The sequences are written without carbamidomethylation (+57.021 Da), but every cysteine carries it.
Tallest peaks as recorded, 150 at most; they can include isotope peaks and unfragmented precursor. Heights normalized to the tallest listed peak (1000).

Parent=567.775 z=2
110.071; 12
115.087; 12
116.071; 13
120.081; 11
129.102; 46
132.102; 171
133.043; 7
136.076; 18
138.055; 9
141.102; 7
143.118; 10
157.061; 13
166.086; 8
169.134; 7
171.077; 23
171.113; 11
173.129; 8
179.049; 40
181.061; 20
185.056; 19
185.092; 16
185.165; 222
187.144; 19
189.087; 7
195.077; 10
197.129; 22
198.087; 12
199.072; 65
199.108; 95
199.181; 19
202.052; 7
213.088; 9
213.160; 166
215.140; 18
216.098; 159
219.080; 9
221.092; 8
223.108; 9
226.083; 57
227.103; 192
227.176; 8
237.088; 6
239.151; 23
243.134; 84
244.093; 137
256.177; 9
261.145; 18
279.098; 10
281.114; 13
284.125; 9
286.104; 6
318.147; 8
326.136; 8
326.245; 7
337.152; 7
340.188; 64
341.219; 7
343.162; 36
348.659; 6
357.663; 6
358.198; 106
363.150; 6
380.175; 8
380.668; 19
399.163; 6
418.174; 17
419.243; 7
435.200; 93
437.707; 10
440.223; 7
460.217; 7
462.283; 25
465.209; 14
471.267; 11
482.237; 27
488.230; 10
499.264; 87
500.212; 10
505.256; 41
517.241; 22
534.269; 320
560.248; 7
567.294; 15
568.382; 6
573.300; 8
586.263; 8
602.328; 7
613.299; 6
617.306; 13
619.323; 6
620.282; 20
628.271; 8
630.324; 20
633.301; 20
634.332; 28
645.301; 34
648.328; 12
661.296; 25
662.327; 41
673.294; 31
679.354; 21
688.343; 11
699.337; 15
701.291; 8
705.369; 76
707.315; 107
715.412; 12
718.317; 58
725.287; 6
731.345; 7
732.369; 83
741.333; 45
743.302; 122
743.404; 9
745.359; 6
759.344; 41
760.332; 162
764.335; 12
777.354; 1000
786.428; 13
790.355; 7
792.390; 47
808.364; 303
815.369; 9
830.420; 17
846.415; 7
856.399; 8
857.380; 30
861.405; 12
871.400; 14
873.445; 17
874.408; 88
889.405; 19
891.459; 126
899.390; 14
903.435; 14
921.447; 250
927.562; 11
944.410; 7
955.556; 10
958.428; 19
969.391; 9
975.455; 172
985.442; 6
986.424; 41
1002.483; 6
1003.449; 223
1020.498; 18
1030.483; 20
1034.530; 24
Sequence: NEVRYDPEL
Certainty: 0.99
Formula: C49H75N13O18 | Explained intensity: 59% | Bond coverage: 8 of 8 | Protein's organism: Caenorhabditis elegans | Neutral mass: 1133.535 Da | Order not shown by the fragments: none
Annotated peaks: 132.102 [y1], 261.145 [y2], 358.198 [y3], 792.390 [y6], 891.459 [y7], 1020.498 [y8], 244.093 [b2], 343.162 [b3], 499.264 [b4], 662.327 [b5], 777.354 [b6], 874.408 [b7], 437.707 [b7^2+], 1003.449 [b8], 243.134 [y2-18], 340.188 [y3-18], 873.445 [y7-18], 1002.483 [y8-18], 226.083 [b2-18], 326.136 [b3-17], 482.237 [b4-17], 645.301 [b5-17], 759.344 [b6-18], 760.332 [b6-17], 380.175 [b6-18^2+], 380.668 [b6-17^2+], 856.399 [b7-18], 857.380 [b7-17], 985.442 [b8-18], 986.424 [b8-17], 216.098 [a2], 471.267 [a4], 634.332 [a5], 846.415 [a7], 975.455 [a8], 185.092 [internal-DP-28], 199.108 [internal-PE-28], 213.088 [internal-DP], 227.103 [internal-PE], 256.177 [internal-VR], 279.098 [internal-YD], 419.243 [internal-VRY], 435.200 [internal-RYD], 534.269 [internal-VRYD], 136.076 [imm(Y)]

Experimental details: Source species: Caenorhabditis elegans. Meiotic nuclei isolated from young adults; anti-HA immunoprecipitation of SYP-4::HA, SDS-PAGE, in-gel trypsin or chymotrypsin digestion; nanoLC C18 (HSS T3) coupled to Orbitrap Fusion Lumos, positive mode, data-dependent MS/MS; Mascot search with phospho (STY). Sample details: strain: syp-4::ha(ie29); gfp::cosa-1(meIs8); genotype: HA-tagged SYP-4, GFP-tagged COSA-1; material: meiotic nuclei from germline; time: young adult (48 hours after L1); medium: peptone-enriched nematode growth medium with E. coli OP50; treatment: bait: anti-HA antibody (SYP-4::HA); extract: anti-HA immunoprecipitation, in-gel digestion. The proteins underwent chymotrypsin digestion.